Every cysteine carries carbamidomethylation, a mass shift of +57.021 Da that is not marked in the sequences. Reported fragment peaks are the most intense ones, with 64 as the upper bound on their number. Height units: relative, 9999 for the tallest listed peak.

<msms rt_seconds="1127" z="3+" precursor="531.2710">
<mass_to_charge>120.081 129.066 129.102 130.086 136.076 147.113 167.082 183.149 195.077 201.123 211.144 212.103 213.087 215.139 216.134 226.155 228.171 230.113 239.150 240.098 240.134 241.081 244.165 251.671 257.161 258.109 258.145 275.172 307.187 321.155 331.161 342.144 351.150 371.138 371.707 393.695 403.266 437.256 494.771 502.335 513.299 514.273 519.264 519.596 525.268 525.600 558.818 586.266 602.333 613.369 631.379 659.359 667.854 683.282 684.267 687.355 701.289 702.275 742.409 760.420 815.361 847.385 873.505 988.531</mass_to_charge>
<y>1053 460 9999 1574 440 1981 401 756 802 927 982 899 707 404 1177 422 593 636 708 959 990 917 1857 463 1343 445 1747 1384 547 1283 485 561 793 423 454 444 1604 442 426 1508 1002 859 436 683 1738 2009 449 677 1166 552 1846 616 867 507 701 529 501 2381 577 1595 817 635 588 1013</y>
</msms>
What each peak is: y1 = 147.113, y2 = 275.172, y3 = 403.266, y4 = 502.335, y4^2+ = 251.671, y5 = 631.379, y6 = 760.420, y7 = 873.505, y7^2+ = 437.256, y8 = 988.531, y8^2+ = 494.771, y9^2+ = 558.818, y10^2+ = 602.333, y11^2+ = 667.854, b2 = 258.109, y1-H2O = 129.102, y1-NH3 = 130.086, y2-H2O = 257.161, y2-NH3 = 258.145, y5-H2O = 613.369, y5-H2O^2+ = 307.187, y6-H2O = 742.409, y6-H2O^2+ = 371.707, b2-H2O = 240.098, b2-NH3 = 241.081, b3-H2O = 371.138, b5-H2O = 586.266, b6-H2O = 701.289, b6-NH3 = 702.275, b6-H2O^2+ = 351.150, b7-NH3 = 815.361, a2 = 230.113, p-H2O^3+ = 525.268, p-NH3^3+ = 525.600, int(SK) = 216.134, int(VK) = 228.171, int(SKD) = 331.161
Matches: {"QEMSKDLEEVKQK": "99%"}
Mods: none
Formula: C66H114N18O25S
Mass error: -0.7 ppm
Share of listed intensity explained: 70%
Bonds covered: 11 of 12
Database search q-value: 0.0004
Observed mass: 1590.791 Da
Order not fixed by the main ion series: Q1-E2

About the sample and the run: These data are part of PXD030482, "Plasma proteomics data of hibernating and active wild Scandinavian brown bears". The sample derives from Ursus arctos arctos. Plasma proteomics of wild subadult Scandinavian brown bears sampled during hibernation (winter) and in the active state (summer). Paired winter and summer samples from the same bears allow identification of proteins linked to hibernation physiology. EDTA plasma denatured with deoxycholate, reduced, alkylated, 50K MWCO filtration, permeate trypsin digested, StageTip desalted; nanoLC (C18, 60 min gradient) Q Exactive HF, data-dependent top-20 HCD, positive mode. Experimental condition: material: blood plasma (EDTA); extract: 50K MWCO filter permeate. Proteolysis: trypsin. Note that the data were acquired on Q Exactive HF with HCD fragmentation.